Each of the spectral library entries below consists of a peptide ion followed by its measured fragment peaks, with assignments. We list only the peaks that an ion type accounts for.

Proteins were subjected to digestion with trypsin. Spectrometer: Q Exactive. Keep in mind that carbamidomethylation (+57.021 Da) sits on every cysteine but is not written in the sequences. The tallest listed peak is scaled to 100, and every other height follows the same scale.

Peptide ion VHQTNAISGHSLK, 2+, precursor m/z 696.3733
129.102 , 100 (y1-18)
130.087 , 13 (y1-17)
147.113 , 29 (y1)
209.139 , 12 (a2)
237.135 , 58 (b2)
240.134 , 8 (internal ISG-18)
258.144 , 11 (internal ISG)
347.228 , 7 (y3)
365.194 , 16 (b3)
541.310 , 3 (y5)
628.341 , 12 (y6)
646.845 , 3 (y12^2)
741.431 , 3 (y7)
926.499 , 4 (y9)
1027.543 , 10 (y10)
1138.592 , 7 (y11-17)
1155.602 , 9 (y11)
Probability: 0.98

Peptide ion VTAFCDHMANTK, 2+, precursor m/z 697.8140
120.081 , 60 (imm(F))
129.102 , 100 (y1-18)
130.087 , 37 (y1-17)
133.043 , 21 (imm(C(cam)))
147.113 , 59 (y1)
173.129 , 29 (a2)
183.113 , 97 (b2-18)
201.123 , 22 (b2)
230.150 , 6 (y2-18)
244.165 , 26 (a3)
248.161 , 20 (y2)
254.150 , 55 (b3-18)
362.205 , 11 (y3)
415.230 , 15 (y4-18)
433.244 , 27 (y4)
488.704 , 6 (y8^2)
544.165 , 6 (internal CDHM)
564.285 , 25 (y5)
701.341 , 34 (y6)
798.358 , 7 (y7-18)
816.365 , 28 (y7)
976.397 , 15 (y8)
Probability: 0.99